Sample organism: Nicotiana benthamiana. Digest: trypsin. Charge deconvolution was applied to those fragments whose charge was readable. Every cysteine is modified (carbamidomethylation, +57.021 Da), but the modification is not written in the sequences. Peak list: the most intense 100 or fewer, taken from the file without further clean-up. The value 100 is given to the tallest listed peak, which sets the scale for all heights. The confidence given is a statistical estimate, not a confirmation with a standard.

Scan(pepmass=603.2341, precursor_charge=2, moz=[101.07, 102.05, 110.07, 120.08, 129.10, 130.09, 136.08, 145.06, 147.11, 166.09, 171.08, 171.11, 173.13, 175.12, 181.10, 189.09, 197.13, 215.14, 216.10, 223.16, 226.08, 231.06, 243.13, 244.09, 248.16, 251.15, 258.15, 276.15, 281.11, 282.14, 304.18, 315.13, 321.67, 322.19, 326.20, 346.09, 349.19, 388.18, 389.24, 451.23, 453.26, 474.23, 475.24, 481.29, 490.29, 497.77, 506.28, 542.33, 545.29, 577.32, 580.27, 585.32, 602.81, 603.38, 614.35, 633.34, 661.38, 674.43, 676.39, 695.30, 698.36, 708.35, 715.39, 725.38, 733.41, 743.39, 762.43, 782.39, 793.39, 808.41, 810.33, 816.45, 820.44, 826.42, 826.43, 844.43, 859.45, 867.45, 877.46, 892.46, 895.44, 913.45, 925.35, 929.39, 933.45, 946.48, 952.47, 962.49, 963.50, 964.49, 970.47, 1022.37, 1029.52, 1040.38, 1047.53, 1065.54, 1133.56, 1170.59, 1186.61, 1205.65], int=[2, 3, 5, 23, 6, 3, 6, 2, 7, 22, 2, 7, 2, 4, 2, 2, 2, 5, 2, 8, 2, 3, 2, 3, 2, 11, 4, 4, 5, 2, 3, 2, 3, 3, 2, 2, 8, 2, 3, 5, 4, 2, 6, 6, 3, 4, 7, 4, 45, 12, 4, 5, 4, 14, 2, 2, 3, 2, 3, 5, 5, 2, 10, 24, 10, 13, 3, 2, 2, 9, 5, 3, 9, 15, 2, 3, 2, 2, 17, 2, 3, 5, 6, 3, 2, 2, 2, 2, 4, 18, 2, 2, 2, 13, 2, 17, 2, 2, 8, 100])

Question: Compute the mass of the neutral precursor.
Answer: M = (m/z − 1.00728) × 2 = 1204.454 Da.

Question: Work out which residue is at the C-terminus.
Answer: F, that is, phenylalanine.

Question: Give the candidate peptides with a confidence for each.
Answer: HIAEEDDDDF
Chance of being right: 99%
Runners-up: -

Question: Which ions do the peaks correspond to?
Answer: {"120.08": "imm(F)", "166.09": "y1", "1040.38": "b9", "251.15": "b2", "223.16": "a2", "925.35": "b8", "110.07": "imm(H)", "451.23": "b4", "695.30": "b6", "281.11": "y2", "810.33": "b7", "580.27": "b5", "322.19": "b3", "304.18": "b3-H2O", "102.05": "imm(E)", "1022.37": "b9-H2O"}

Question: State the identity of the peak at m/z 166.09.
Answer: You are looking at y1 at m/z 166.09, which corresponds to the last residue (F), charge 1+.

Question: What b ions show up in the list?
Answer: b2, b3, b4, b5, b6, b7, b8 and b9.